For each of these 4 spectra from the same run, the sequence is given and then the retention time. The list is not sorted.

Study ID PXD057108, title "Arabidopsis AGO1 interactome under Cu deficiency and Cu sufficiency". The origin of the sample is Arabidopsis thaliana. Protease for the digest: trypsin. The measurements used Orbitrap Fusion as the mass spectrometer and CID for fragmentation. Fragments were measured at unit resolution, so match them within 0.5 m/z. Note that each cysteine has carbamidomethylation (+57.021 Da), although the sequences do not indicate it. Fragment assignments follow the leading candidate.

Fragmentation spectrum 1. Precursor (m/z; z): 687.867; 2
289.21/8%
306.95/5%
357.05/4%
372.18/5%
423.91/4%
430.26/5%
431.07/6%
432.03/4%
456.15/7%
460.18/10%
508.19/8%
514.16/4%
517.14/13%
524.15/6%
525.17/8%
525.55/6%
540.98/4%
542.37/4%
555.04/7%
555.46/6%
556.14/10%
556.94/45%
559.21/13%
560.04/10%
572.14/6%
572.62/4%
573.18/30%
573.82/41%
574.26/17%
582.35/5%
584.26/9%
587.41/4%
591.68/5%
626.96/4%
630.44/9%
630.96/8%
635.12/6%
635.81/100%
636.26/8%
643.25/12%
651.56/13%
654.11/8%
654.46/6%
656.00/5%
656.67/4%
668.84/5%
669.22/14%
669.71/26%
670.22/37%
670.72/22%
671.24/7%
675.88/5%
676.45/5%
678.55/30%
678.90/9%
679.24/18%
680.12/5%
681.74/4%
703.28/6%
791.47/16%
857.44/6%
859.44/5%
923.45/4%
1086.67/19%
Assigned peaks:
* 678.55 = prec-H2O²⁺
* 1086.67 = b9
* 791.47 = y6
* 517.14 = y4
* 460.18 = y7²⁺
* 584.26 = b5
* 636.26 = y5-H2O
* 289.21 = y2
* 456.15 = b4
* 703.28 = b6-H2O
* 654.46 = y5
First choice: VLQDKHHIDNR
Probability correct: 0.98
Recorded at 19.8 min

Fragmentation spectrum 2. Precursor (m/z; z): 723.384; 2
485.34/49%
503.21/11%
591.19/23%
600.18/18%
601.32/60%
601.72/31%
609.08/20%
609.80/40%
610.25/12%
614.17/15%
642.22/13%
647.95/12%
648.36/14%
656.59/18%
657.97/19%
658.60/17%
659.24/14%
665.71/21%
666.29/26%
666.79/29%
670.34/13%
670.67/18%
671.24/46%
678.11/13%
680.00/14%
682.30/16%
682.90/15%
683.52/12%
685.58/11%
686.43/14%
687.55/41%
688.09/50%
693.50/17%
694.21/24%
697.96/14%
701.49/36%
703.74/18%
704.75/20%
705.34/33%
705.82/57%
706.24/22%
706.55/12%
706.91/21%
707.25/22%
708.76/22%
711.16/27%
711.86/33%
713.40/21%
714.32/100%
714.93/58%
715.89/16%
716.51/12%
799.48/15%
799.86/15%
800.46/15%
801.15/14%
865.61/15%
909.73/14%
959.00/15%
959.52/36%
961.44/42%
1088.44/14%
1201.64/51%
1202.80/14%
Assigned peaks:
* 714.32 = prec-H2O²⁺
* 601.32 = y10²⁺
* 1201.64 = y10
* 485.34 = y4
* 961.44 = b8
* 959.52 = y8
* 701.49 = y6
* 1202.80 = y10 13C
* 1088.44 = y9
First choice: IMLEEETDPLKK
Probability correct: 0.99
Recorded at 42.5 min

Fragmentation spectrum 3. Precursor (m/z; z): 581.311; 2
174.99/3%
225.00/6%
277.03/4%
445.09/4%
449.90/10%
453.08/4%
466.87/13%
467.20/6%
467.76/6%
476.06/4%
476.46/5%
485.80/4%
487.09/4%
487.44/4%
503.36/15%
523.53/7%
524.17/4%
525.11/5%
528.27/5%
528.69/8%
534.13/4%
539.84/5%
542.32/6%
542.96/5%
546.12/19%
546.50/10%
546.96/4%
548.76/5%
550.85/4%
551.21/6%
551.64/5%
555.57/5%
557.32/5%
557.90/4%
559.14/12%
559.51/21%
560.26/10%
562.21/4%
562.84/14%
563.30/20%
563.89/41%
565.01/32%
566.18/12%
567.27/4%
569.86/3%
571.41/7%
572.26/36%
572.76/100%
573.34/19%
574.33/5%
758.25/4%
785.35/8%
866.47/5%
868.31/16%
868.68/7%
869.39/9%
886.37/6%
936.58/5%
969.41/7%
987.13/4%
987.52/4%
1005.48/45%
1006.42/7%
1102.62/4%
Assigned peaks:
* 572.76 = prec-H2O²⁺
* 1005.48 = y9
* 868.31 = y8
* 503.36 = y9²⁺
* 785.35 = b7
* 969.41 = b9-H2O
* 1006.42 = y9 13C
* 886.37 = b8
* 277.03 = b2-NH3
* 174.99 = y1
First choice: RHSVSFATTR
Probability correct: 0.98
Recorded at 24.3 min

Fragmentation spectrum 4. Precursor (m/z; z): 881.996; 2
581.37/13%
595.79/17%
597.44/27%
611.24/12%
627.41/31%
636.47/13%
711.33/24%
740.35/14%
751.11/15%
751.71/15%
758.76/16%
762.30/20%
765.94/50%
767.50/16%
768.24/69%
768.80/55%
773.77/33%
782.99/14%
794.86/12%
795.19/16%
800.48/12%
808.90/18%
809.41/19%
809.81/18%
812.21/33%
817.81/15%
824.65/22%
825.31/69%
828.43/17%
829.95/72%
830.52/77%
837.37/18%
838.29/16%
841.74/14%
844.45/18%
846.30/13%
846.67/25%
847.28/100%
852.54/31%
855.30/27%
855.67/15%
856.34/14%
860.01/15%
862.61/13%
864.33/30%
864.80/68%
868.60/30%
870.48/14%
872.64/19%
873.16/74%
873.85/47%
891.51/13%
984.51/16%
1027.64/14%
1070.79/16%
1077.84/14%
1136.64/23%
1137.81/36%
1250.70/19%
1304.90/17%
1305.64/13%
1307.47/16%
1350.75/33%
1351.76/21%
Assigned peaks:
* 873.16 = prec-H2O²⁺
* 873.85 = prec-NH3²⁺
* 1350.75 = y12
* 627.41 = b6
* 846.67 = y15²⁺
* 1136.64 = y10
* 1351.76 = y12 13C
* 1304.90 = b12
* 1070.79 = b10
* 855.67 = b8
* 740.35 = b7
* 891.51 = y8-NH3
First choice: AKNVTILDQSPHQLAK
Probability correct: 0.98
Recorded at 34.1 min